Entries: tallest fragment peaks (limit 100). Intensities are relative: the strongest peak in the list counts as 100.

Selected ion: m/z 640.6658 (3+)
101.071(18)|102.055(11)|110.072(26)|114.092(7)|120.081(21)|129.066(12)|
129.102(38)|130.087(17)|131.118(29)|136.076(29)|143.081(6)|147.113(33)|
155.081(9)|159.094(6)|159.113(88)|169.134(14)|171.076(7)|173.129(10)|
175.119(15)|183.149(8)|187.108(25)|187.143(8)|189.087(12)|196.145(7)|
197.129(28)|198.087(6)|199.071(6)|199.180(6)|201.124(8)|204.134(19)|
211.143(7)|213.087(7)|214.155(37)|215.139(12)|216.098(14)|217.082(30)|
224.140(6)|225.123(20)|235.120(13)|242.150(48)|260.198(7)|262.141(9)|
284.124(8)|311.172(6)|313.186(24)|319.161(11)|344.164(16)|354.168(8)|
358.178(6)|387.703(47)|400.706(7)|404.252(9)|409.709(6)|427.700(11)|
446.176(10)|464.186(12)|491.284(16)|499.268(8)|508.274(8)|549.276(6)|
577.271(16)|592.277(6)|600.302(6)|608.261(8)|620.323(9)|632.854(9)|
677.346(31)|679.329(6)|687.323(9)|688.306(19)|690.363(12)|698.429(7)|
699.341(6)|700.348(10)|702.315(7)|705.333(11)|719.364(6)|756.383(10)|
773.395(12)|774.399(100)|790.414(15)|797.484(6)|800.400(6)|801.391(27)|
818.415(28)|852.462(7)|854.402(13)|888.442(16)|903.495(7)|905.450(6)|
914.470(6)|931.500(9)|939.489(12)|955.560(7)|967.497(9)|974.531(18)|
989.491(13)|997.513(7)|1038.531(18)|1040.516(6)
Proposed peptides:
- QIPHGGDLLTNPGESGSLK [0.99]
Mods: none; Chemical formula: C82H134N24O29; Theoretical neutral mass: 1918.9749 Da; Mass error: +0.4 ppm; Intensity explained: 58%; Bonds covered: 12 of 18; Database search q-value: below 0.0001; Observed mass: 1918.976 Da
What each peak is:
101.07  a1
102.06  immonium E
110.07  immonium H
129.10  y1-H2O
130.09  y1-NH3
147.11  y1
155.08  int(PG)
173.13  int(SL-CO)
183.15  int(IP-CO)
187.14  int(LT-CO)
189.09  int(ES-CO)
197.13  int(LT-H2O)
198.09  int(TN-H2O)
199.07  int(ES-H2O)
201.12  int(SL)
211.14  int(IP)
214.16  a2
215.14  int(LT)
216.10  int(TN)
217.08  int(ES)
224.14  b2-H2O
225.12  b2-NH3
235.12  int(PH)
242.15  b2
260.20  y2
284.12  int(PGE)
344.16  b7-H2O^2+
387.70  y8^2+
400.71  b8-H2O^2+
404.25  y4
409.71  b8^2+
464.19  int(PHGGD)
491.28  y5
577.27  int(PHGGDL)
620.32  y6
677.35  y7
687.32  b7-H2O
688.31  b7-NH3
705.33  b7
756.38  y8-H2O
774.40  y8
800.40  b8-H2O
801.39  b8-NH3
818.42  b8
888.44  y9
914.47  b9-NH3
931.50  b9
989.49  y10

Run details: Derived from Drosophila melanogaster. The protein sample was treated with trypsin for digestion. Recorded with HCD fragmentation (instrument: Q Exactive).